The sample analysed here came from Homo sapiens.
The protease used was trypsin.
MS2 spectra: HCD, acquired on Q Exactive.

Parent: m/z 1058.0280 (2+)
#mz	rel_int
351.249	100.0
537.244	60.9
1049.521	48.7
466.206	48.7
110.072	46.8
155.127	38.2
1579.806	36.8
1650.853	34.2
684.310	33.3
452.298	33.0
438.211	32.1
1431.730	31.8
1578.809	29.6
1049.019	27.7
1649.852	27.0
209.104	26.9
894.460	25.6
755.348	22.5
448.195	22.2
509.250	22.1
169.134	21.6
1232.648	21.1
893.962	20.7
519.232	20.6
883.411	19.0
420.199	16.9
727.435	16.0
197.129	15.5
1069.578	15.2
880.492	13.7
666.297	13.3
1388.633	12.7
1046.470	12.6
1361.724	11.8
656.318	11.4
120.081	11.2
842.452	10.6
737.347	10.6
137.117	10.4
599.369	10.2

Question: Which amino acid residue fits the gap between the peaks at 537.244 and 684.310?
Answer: A residue mass of 147.068, that of phenylalanine (F), matches the observed gap of 147.066.

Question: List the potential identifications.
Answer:
  EGAAHAFAQYNLDQFTPVK(+8) [99%]

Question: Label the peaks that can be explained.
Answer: 351.249 -> y3, 537.244 -> b6, 1049.521 -> precursor-NH3++, 466.206 -> b5, 110.072 -> immonium H, 155.127 -> y1, 1579.806 -> y13 M+1, 1650.853 -> y14 M+1, 684.310 -> b7, 452.298 -> y4, 438.211 -> a5, 1431.730 -> y12, 1578.809 -> y13, 1049.019 -> precursor-H2O++, 1649.852 -> y14, 209.104 -> internal AH, 894.460 -> y15++ M+1, 755.348 -> b8, 448.195 -> b5-H2O, 509.250 -> a6, 169.134 -> internal PV-CO, 1232.648 -> y10, 893.962 -> y15++, 519.232 -> b6-H2O, 883.411 -> b9, 727.435 -> y6, 197.129 -> internal PV, 1069.578 -> y9, 666.297 -> b7-H2O, 1388.633 -> b13, 1046.470 -> b10, 656.318 -> a7, 120.081 -> immonium F, 842.452 -> y7, 737.347 -> b8-H2O, 137.117 -> y1-H2O, 599.369 -> y5

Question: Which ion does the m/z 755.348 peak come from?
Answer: For m/z 755.348, the assignment is b8: the first 8 residues (EGAAHAFA), charge 1+.

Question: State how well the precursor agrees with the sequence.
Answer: With a calculated m/z of 1058.0229, the error comes to +4.8 ppm.